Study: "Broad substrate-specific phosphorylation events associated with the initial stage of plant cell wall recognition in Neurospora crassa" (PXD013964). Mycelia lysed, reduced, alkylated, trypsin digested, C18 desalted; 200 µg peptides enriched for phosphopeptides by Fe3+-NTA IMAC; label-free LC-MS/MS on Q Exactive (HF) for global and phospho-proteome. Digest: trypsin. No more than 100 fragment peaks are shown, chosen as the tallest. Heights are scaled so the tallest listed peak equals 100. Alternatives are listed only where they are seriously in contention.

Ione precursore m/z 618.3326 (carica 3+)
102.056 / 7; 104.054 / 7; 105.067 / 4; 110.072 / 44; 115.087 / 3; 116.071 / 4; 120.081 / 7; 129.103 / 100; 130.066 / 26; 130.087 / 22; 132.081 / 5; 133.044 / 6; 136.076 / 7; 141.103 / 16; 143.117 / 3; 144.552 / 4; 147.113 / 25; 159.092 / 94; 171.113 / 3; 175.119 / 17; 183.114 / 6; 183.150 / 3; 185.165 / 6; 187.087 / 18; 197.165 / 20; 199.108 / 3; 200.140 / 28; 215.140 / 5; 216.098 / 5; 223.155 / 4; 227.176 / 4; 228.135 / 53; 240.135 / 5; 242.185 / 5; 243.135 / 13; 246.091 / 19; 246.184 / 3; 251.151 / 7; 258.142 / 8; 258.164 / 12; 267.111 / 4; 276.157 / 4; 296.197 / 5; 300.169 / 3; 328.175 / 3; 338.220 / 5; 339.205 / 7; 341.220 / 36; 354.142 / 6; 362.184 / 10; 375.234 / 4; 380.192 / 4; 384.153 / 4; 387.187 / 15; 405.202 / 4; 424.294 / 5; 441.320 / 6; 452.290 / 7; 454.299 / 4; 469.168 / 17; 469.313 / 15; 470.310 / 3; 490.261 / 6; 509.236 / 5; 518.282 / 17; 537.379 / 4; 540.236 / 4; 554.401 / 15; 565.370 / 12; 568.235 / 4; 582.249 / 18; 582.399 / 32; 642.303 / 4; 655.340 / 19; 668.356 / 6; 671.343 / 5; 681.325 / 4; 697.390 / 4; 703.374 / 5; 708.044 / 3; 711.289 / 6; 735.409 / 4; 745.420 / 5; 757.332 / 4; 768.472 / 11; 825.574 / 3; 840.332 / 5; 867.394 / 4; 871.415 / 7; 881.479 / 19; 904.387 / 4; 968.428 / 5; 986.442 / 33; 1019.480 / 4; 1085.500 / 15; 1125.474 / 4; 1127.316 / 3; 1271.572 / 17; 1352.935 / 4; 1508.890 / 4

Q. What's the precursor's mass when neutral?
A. The expression (m/z − 1.00728) × 3 evaluates to 1851.976 Da.

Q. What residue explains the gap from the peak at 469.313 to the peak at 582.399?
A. For a gap of 113.086, the match is leucine or isoleucine (L/I), with residue mass 113.084.

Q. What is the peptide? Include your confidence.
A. KLNLIWVDSEHLEEK
Confidence: 0.99

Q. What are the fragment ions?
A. 147.113: y1 | 276.157: y2 | 405.202: y3 | 518.282: y4 | 655.340: y5 | 328.175: y5^2 | 871.415: y7 | 986.442: y8 | 1085.500: y9 | 1271.572: y10 | 242.185: b2 | 469.313: b4 | 582.399: b5 | 768.472: b6 | 668.356: b11^2 | 129.103: y1-H2O | 130.087: y1-NH3 | 258.142: y2-H2O | 130.066: y2-NH3^2 | 387.187: y3-H2O | 968.428: y8-H2O | 338.220: b3-H2O | 339.205: b3-NH3 | 452.290: b4-NH3 | 565.370: b5-NH3 | 441.320: a4 | 554.401: a5 | 200.140: int(LN-CO) | 215.140: int(LE-CO) | 223.155: int(HL-CO) | 227.176: int(LI) | 228.135: int(LN) | 243.135: int(LE) | 251.151: int(HL) | 267.111: int(EH) | 300.169: int(IW) | 341.220: int(LNL) | 354.142: int(SEH) | 362.184: int(EHL-H2O) | 380.192: int(EHL) | 454.299: int(LNLI) | 469.168: int(DSEH) | 509.236: int(EHLE) | 102.056: E immonium | 110.072: H immonium | 159.092: W immonium

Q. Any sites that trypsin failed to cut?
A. 1 left uncut: after K1.

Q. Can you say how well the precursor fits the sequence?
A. Calc. m/z 618.3316, error +1.6 ppm.